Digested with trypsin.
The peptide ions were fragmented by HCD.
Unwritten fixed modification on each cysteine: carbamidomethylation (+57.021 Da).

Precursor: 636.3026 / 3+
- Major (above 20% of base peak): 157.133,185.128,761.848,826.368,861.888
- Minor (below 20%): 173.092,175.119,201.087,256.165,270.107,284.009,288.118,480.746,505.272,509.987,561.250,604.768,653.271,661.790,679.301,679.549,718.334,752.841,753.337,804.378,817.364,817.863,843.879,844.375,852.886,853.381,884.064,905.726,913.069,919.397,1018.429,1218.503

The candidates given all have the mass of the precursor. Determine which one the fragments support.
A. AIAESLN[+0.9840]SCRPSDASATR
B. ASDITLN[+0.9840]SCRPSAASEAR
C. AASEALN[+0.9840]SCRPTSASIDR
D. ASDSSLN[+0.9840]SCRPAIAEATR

Option: A; peptide: AIAESLN[+0.9840]SCRPSDASATR.

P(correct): 0.99
Fragment ions: 157.133 = a2, 173.092 = int. AT, 175.119 = y1, 185.128 = b2, 201.087 = int. AE, 256.165 = b3, 270.107 = int. AES-H2O, 288.118 = int. AES, 480.746 = y9^2+, 505.272 = y5, 653.271 = y12-NH3^2+, 661.790 = y12^2+, 718.334 = y13^2+, 752.841 = y14-H2O^2+, 753.337 = y14-NH3^2+, 761.848 = y14^2+, 804.378 = y8, 817.364 = y15-H2O^2+, 817.863 = y15-NH3^2+, 826.368 = y15^2+, 852.886 = y16-H2O^2+, 853.381 = y16-NH3^2+, 861.888 = y16^2+